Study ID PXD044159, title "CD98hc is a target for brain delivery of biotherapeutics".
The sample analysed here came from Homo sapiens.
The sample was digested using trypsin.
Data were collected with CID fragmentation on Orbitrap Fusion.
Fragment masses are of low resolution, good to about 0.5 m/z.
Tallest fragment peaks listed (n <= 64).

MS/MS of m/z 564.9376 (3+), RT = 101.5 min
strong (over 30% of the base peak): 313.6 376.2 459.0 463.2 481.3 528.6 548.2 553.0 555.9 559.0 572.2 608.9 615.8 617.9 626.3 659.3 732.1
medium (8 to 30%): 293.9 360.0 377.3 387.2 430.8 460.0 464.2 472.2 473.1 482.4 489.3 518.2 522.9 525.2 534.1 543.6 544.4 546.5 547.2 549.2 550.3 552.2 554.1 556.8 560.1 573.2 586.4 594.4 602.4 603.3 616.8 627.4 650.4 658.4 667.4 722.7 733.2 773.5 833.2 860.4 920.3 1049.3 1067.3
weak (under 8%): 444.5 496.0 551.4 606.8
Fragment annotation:
- y1 +K(tmt), 376.2
- y2 +S, 463.2
- y3 +Y, 626.3
- y3(2+), 313.6
- y4 +F, 773.5
- y4(2+), 387.2
- y5 +S, 860.4
- y5(2+), 430.8
- y6(2+) +T, 481.3
- y8(2+) +IC(cam), 617.9
- y9(2+) +V, 667.4
- b3 +DDE, 360.0
- b4 +V, 459.0
- b5 +I, 572.2
- b7 +C(cam)T, 833.2
- b8 +S, 920.3
- b9 +F, 1067.3
- b9(2+), 534.1
- b10(2+) +Y, 615.8
- b11(2+) +S, 659.3
- b9-H2O, 1049.3
- b9-H2O(2+), 525.2
- b10-H2O(2+), 606.8
- b11-H2O(2+), 650.4
- b6 or y10(2+), 732.1
- precursor-H2O(3+), 559.0
- y1 iso1, 377.3
- b4 iso1, 460.0
- y2 iso1, 464.2
- b5 iso1, 573.2
- y3 iso1, 627.4
Assignment: DDEVIC(cam)TSFYSK(tmt)
Confidence: 99%
Calculated mass: 1691.7915 Da
Error: -0.3 ppm
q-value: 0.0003
Order not fixed by the main ion series: D1-E3